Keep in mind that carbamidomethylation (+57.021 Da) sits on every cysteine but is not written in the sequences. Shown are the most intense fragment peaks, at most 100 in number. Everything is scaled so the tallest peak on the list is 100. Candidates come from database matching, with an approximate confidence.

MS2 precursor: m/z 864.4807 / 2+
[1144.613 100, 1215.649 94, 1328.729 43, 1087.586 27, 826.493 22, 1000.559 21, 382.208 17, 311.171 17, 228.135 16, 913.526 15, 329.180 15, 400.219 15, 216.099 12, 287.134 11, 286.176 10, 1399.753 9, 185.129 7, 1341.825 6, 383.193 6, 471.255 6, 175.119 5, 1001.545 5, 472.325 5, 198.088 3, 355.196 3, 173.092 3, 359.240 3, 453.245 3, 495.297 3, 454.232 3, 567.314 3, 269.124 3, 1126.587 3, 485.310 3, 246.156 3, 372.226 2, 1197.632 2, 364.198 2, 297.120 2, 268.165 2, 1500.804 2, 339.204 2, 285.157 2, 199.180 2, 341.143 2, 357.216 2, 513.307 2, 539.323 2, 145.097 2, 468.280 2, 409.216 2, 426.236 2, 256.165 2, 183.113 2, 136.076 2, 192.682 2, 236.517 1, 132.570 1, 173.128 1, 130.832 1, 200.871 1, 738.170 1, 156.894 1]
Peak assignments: 175.12 -> y1 +R | 246.16 -> y2 +A | 359.24 -> y3 +L | 472.33 -> y4 +L | 826.49 -> y7 +PAW | 913.53 -> y8 +S | 1000.56 -> y9 +S | 1087.59 -> y10 +S | 1144.61 -> y11 +G | 1215.65 -> y12 +A | 1328.73 -> y13 +L | 1500.80 -> y15 +TA | 228.14 -> b2 +LN | 329.18 -> b3 +T | 400.22 -> b4 +A | 513.31 -> b5 +L | 1197.63 -> y12-H2O | 311.17 -> b3-H2O | 382.21 -> b4-H2O | 383.19 -> b4-NH3 | 495.30 -> b5-H2O | 567.31 -> b6-NH3 | 372.23 -> a4 | 485.31 -> a5 | 145.10 -> internal TA-CO | 173.09 -> internal TA | 185.13 -> internal AL | 198.09 -> internal NT-H2O | 216.10 -> internal NT | 256.17 -> internal ALA | 268.17 -> internal TAL-H2O | 269.12 -> internal NTA-H2O | 286.18 -> internal TAL | 287.13 -> internal NTA | 357.22 -> internal TALA
ID: LNTALAGSSSPAWLLAR - 90%
Modified residues: none | Chemical formula: C77H126N22O23 | Monoisotopic mass: 1726.9366 Da | Error: +5.9 ppm | Matched intensity: 87% | Bond coverage: 13 of 16 | Neutral mass: 1726.947 Da | Residues the ladder does not order: L1-N2, P11-W13

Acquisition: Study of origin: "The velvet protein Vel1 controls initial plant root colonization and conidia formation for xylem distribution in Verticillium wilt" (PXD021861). The sample material stems from Verticillium dahliae JR2. The study characterises the four velvet proteins of the plant-pathogenic fungus Verticillium dahliae (Vel1, Vel2, Vel3, Vos1) in development, secondary metabolism and tomato infection. For the proteomics part, GFP-tagged velvet proteins were affinity-purified from vegetative mycelium with GFP-Trap beads and compared with free GFP and wild-type controls to find interaction partners. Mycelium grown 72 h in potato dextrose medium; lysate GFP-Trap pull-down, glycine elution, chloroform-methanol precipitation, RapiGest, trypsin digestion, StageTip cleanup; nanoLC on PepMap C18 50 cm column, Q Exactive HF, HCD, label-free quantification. Recorded for this sample: strain: JR2; material: mycelium; medium: potato dextrose medium; time: 72 h growth; extract: GFP-Trap affinity pull-down. The proteins had been digested by trypsin. The instrument used was Q Exactive HF. Fragments with a clear isotope pattern were recalculated as singly charged ions.